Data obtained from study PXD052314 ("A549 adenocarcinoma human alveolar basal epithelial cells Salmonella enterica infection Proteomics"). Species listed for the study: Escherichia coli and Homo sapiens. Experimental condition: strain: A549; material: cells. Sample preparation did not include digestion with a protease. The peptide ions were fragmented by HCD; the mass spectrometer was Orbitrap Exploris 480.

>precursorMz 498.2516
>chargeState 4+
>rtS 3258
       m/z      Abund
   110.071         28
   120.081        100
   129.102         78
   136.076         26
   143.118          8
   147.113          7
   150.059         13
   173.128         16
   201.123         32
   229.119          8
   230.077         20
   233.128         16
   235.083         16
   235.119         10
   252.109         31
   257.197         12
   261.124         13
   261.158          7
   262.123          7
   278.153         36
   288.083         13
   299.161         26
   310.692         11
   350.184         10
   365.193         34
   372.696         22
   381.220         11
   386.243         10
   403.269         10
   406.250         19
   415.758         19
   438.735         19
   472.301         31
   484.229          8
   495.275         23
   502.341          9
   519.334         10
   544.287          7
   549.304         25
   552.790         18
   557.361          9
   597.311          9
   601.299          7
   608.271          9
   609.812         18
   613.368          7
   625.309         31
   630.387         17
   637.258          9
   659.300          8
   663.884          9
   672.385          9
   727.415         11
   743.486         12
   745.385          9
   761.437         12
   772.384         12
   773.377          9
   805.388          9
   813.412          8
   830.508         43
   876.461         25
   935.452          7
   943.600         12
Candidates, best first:
- LNHPYFNDLDNQIKKM [99%]
Molecular formula: C89H136N24O26S | Monoisotopic mass: 1988.9778 Da | Mass error: -0.3 ppm | Intensity explained: 52% | Bonds covered: 11 of 15 | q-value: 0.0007 | From protein: Cyclin-dependent kinase 1 (CDK1, P06493) | Protein's organism: Homo sapiens | Order not fixed by the main ion series: L1-H3, P4-Y5, N11-Q12
Assignments: imm H (110.071), imm F (120.081), imm Y (136.076), y1 (150.059), int(DL-CO) (201.123), int(DL) (229.119), int(ND) (230.077), int(HP) (235.119), int(NH) (252.109), int(KK) (257.197), y2-NH3 (261.124), y2 (278.153), b3 (365.193), y6++ (381.220), y3 (406.250), y7++ (438.735), y8++ (495.275), y4 (519.334), y9++ (552.790), a5 (597.311), y10-NH3++ (601.299), y10++ (609.812), b5 (625.309), y6 (761.437), b6 (772.384), y13++ (813.412), y7 (876.461)
Probably mixed in: GSKIYVDDGLISLQVKQK (4+, m/z 498.53): y1 (147.113), b4 (386.243), y3 (403.269), b5 (549.304), y7 (830.508), b9 (935.452), y8 (943.600)